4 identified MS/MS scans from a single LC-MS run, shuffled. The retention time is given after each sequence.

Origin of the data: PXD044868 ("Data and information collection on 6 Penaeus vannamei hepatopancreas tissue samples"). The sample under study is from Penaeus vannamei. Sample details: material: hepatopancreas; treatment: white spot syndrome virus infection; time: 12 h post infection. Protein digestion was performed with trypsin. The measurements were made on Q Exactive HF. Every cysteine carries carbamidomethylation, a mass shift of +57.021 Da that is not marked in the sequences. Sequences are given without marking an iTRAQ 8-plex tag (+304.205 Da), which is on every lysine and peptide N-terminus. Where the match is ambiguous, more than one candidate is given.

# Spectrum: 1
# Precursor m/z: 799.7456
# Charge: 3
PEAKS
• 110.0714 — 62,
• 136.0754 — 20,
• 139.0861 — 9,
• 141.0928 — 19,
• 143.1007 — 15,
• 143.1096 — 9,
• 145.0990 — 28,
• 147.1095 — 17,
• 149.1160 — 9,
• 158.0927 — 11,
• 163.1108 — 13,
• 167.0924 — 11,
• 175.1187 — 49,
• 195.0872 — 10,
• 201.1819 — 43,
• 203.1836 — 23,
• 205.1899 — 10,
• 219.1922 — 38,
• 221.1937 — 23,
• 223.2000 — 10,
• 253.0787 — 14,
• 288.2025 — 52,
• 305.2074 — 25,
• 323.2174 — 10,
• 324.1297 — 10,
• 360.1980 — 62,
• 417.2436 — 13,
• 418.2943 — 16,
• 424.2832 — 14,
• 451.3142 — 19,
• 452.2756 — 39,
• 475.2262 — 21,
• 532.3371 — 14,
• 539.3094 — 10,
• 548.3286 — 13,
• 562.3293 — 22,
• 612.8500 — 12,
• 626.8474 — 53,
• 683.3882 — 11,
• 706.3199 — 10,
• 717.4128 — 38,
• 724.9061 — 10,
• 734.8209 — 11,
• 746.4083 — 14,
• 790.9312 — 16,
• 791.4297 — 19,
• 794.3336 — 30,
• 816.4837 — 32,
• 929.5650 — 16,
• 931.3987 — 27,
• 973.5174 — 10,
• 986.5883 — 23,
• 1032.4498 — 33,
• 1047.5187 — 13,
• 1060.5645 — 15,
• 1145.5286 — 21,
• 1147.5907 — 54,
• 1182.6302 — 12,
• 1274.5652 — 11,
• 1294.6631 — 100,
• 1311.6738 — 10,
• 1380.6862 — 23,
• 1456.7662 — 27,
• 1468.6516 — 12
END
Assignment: GGIGQVIGHEITHGFDDQGR [0.99]
Peaks accounted for:
110.0714 → immonium H
158.0927 → y1-NH3
175.1187 → y1
324.1297 → int. GHE
360.1980 → y3
475.2262 → y4
532.3371 → b3
562.3293 → b9++
626.8474 → b10++
683.3882 → b11++
706.3199 → y12++
717.4128 → b5
724.9061 → b12-H2O++
734.8209 → y13++
794.3336 → y7
816.4837 → b6
929.5650 → b7
931.3987 → y8
986.5883 → b8
1032.4498 → y9
1145.5286 → y10
1274.5652 → y11
1468.6516 → y13
tR = 44.7 min

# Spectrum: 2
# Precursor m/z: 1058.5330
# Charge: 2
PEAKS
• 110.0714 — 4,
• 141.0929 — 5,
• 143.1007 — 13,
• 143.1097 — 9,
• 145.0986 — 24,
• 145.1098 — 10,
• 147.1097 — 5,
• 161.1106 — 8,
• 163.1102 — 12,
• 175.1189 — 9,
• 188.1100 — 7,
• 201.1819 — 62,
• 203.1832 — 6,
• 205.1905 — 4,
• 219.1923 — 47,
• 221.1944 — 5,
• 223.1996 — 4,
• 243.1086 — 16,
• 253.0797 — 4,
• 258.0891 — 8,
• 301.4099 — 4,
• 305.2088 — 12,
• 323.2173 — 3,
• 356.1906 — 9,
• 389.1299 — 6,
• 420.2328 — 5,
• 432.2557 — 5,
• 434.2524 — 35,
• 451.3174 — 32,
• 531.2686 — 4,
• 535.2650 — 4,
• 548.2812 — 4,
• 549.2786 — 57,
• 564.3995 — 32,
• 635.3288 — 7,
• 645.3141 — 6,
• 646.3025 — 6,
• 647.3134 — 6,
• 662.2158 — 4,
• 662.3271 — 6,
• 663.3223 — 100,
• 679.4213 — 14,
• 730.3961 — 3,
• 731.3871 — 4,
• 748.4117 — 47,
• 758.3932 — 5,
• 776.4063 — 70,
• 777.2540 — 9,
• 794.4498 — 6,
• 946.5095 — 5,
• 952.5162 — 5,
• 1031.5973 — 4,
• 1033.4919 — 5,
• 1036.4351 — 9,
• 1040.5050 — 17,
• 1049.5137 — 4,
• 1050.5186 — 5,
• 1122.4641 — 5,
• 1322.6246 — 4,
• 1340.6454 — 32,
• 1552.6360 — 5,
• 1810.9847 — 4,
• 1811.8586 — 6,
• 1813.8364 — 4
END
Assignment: EN(deam)NIPCMSADDLK [0.99]
Peaks accounted for:
258.0891 → int. PC
305.2088 → cleaved tag
389.1299 → int. PCM
434.2524 → b1
451.3174 → y1
531.2686 → b2-H2O
549.2786 → b2
564.3995 → y2
635.3288 → a3
645.3141 → b3-H2O
646.3025 → b3-NH3
663.3223 → b3
679.4213 → y3
748.4117 → a4
758.3932 → b4-H2O
776.4063 → b4
794.4498 → y4
952.5162 → y6
1033.4919 → b6
1049.5137 → parent-H2O++
1340.6454 → y9
1552.6360 → b11
tR = 37.9 min

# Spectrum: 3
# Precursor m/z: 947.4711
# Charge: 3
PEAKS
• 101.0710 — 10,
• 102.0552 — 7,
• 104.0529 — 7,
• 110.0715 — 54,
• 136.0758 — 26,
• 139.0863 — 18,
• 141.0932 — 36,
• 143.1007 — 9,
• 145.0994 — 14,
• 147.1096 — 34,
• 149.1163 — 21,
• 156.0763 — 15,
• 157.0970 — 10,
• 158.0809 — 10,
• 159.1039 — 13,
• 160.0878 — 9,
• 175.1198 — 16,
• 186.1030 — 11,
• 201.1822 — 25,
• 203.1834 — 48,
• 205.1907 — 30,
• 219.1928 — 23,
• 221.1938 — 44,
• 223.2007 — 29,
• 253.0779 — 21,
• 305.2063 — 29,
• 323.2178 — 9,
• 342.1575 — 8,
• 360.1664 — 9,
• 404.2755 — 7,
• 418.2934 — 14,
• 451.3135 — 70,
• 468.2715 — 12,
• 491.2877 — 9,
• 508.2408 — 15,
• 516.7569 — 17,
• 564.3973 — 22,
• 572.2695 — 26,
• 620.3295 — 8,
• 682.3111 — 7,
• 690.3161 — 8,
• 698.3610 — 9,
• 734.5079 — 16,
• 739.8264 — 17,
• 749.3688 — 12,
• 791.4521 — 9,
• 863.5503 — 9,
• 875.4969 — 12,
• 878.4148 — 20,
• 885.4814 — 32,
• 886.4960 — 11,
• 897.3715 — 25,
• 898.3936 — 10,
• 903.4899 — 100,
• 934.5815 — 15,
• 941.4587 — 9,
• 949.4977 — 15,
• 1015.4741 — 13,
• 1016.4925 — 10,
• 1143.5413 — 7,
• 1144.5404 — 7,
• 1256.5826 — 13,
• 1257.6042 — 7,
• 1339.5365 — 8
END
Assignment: WEEEHQYGN(deam)AEDIAEGIIK [0.98]
Peaks accounted for:
101.0710 → immonium Q
102.0552 → immonium E
110.0715 → immonium H
136.0758 → immonium Y
451.3135 → y1
491.2877 → b1
508.2408 → b5++
564.3973 → y2
572.2695 → b6++
620.3295 → b2
682.3111 → b8++
734.5079 → y4
739.8264 → b9++
749.3688 → b3
863.5503 → y5
878.4148 → b4
897.3715 → b12++
934.5815 → y6
941.4587 → parent-H2O+++
1015.4741 → b5
1143.5413 → b6
1144.5404 → b6 iso1
tR = 46.9 min

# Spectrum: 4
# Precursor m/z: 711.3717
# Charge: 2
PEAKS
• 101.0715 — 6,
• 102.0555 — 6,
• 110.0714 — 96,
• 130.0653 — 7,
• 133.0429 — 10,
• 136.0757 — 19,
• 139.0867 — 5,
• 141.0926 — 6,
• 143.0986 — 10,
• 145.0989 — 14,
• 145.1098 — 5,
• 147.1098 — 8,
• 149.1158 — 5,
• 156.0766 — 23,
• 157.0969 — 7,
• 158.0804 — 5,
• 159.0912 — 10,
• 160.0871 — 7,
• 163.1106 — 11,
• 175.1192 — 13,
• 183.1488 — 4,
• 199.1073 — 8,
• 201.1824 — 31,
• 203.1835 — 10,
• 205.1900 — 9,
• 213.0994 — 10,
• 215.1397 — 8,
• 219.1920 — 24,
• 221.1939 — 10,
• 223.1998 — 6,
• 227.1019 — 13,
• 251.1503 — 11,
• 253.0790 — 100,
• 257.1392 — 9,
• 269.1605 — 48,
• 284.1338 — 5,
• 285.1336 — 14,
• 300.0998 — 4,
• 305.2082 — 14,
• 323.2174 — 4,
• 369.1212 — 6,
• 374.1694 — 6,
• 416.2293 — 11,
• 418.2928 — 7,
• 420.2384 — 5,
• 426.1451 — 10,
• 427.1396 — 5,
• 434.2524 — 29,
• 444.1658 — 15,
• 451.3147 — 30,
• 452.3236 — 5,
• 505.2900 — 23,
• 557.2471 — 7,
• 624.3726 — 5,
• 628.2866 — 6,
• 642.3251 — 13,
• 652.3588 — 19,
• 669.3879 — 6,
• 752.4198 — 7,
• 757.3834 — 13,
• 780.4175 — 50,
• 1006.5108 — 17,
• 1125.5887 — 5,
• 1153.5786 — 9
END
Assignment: EAFQPEFHL [0.99]
Peaks accounted for:
101.0715 → immonium Q
102.0555 → immonium E
110.0714 → immonium H
251.1503 → y2-H2O
269.1605 → y2
374.1694 → int. PEF
416.2293 → y3
434.2524 → b1
505.2900 → b2
642.3251 → y5
652.3588 → b3
752.4198 → a4
780.4175 → b4
1006.5108 → b6
1125.5887 → a7
1153.5786 → b7
tR = 47.6 min